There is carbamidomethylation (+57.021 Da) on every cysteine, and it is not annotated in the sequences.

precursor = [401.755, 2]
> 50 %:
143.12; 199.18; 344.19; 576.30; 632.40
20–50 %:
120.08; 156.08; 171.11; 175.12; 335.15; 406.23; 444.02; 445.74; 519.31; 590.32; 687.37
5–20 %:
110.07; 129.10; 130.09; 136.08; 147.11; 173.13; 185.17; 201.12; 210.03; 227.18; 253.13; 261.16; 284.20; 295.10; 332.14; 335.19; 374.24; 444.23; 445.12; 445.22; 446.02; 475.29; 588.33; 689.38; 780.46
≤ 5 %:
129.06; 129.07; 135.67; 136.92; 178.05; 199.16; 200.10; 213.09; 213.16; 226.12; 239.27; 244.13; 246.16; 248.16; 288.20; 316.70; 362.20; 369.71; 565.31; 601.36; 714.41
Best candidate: AVLIASTK [0.99]
PTMs: none
Elemental formula: C36H67N9O11
Monoisotopic mass: 801.4960 Da
Backbone bonds with an ion: 6 of 7
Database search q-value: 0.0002
Protein: F-actin monooxygenase (Mical3, A0A8I6A4K7)
Residues: 641-648
Observed mass: 801.495 Da
Order not shown by the fragments: A1-V2
Explained peaks: 147.11 = y1; 248.16 = y2; 335.19 = y3; 406.23 = y4; 519.31 = y5; 632.40 = y6; 316.70 = y6++; 171.11 = b2; 284.20 = b3; 129.10 = y1-H2O; 130.09 = y1-NH3; 143.12 = a2

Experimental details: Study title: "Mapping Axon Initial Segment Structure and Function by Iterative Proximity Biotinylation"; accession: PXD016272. This one is from Rattus norvegicus. Recorded for this sample: strain: Sprague-Dawley; material: primary hippocampal neurons; extract: streptavidin pull-down of biotinylated proteins. Digest: trypsin. Frag. method: HCD.